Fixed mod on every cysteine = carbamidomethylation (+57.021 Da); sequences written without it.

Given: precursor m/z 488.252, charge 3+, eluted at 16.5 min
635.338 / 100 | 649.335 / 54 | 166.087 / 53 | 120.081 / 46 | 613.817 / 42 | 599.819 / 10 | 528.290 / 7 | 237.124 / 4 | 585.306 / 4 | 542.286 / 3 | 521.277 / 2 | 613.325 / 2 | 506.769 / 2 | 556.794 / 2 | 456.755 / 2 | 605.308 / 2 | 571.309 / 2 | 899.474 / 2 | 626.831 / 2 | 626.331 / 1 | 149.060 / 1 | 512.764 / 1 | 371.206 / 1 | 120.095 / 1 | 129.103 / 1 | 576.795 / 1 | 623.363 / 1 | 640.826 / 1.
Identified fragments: b14(2+) 649.335, y1 166.087, immonium F 120.081, b13(2+) 613.817, y2 237.124, b12(2+) 585.306, b10(2+) 521.277, b11(2+) 556.794, b9(2+) 456.755, b13-NH3(2+) 605.308, b10-NH3(2+) 512.764, b3 371.206, b12-NH3(2+) 576.795, b14-NH3(2+) 640.826
Possible identities: {"VDRGAGSIREAGGAF": 0.99}
Elemental formula: C61H99N21O21 | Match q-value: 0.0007 | Source protein: ATPase inhibitor, mitochondrial (ATP5IF1, Q9UII2) | Residues: 33-47 | Organism: Homo sapiens | Specificity: one end was not made by the enzyme | Stretches of unproven order: V1-R3, G4-R9

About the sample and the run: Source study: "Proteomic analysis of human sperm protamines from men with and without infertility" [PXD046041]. The sample was taken from Homo sapiens. Experimental condition: material: sperm; extract: acid-extracted protamines, gel bands of protamine 1 and 2. The protein sample was treated with chymotrypsin for digestion. Which instrument? Orbitrap Fusion Lumos.